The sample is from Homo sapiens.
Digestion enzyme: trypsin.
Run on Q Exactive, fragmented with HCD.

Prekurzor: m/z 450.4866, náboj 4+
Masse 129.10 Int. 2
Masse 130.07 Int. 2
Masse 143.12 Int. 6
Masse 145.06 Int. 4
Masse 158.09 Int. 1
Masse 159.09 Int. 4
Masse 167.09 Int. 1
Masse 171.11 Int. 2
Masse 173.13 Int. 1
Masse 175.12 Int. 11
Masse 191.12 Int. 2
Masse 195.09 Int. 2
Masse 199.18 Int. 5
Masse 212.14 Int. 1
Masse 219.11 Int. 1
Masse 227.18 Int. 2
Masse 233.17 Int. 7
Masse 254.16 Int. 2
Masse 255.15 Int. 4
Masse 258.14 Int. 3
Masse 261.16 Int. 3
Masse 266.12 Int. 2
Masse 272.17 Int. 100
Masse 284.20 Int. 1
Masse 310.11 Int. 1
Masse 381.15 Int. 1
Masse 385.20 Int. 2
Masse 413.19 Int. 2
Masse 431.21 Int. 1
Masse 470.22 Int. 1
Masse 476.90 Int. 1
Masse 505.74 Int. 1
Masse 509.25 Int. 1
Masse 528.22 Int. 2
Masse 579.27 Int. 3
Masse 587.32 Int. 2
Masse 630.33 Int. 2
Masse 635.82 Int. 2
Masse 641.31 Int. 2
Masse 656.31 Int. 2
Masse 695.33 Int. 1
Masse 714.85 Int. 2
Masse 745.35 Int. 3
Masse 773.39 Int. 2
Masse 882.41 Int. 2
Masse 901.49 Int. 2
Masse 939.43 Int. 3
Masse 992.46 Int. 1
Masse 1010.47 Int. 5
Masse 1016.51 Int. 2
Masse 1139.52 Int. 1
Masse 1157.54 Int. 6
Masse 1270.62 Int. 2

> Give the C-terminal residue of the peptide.
Arginine, R.

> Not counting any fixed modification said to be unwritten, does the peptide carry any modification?
The answer is no.

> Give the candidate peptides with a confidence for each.
1. SGIIFAGHDKWSLDPR | 99%

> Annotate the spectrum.
175.12 = y1 +R, 272.17 = y2 +P, 587.32 = y5 +SLD, 773.39 = y6 +W, 901.49 = y7 +K, 1016.51 = y8 +D, 385.20 = y9+++ +H, 641.31 = y11++ +AG, 714.85 = y12++ +F, 476.90 = y12+++, 145.06 = b2 +SG, 258.14 = b3 +I, 158.09 = y1-NH3, 254.16 = y2-H2O, 255.15 = y2-NH3, 143.12 = internal-GI-CO, 167.09 = internal-GH-CO, 171.11 = internal-GI, 191.12 = internal-FA-CO, 195.09 = internal-GH, 199.18 = internal-II-CO, 219.11 = internal-FA, 227.18 = internal-II, 233.17 = internal-IF-CO, 261.16 = internal-IF, 266.12 = internal-AGH, 284.20 = internal-GII, 310.11 = internal-GHD, 413.19 = internal-FAGH, 159.09 = immonium W